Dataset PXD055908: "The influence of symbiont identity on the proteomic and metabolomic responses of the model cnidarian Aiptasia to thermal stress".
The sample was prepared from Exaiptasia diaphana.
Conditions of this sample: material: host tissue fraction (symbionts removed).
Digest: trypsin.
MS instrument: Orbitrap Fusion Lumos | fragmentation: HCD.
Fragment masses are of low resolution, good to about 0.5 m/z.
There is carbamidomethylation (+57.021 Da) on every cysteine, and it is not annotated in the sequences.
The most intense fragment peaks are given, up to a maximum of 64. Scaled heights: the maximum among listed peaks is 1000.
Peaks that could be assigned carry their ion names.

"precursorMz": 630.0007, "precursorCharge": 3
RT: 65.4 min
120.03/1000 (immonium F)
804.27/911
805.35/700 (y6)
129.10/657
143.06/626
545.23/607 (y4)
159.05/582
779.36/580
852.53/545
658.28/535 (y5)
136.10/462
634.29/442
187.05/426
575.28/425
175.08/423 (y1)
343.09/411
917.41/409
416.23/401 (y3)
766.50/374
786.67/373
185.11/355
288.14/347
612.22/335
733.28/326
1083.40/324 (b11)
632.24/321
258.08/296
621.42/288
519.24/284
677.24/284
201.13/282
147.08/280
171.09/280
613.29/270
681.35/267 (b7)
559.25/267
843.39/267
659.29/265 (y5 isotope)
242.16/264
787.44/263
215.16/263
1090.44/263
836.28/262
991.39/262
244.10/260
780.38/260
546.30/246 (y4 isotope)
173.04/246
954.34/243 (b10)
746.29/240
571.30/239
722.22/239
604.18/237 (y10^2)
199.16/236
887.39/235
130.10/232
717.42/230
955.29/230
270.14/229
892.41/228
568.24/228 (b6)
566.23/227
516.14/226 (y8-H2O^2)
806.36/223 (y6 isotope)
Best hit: KPSGPTISADEFLELQR, 99%
Formula: C83H134N22O28
Theoretical neutral mass: 1886.9738 Da
Precursor error: +3.4 ppm
Explained intensity: 26%
Protein: Dynactin subunit 1 (A0A913XQ75)
Protein positions: 183-199
Protein's organism: Exaiptasia diaphana
Observed mass: 1886.980 Da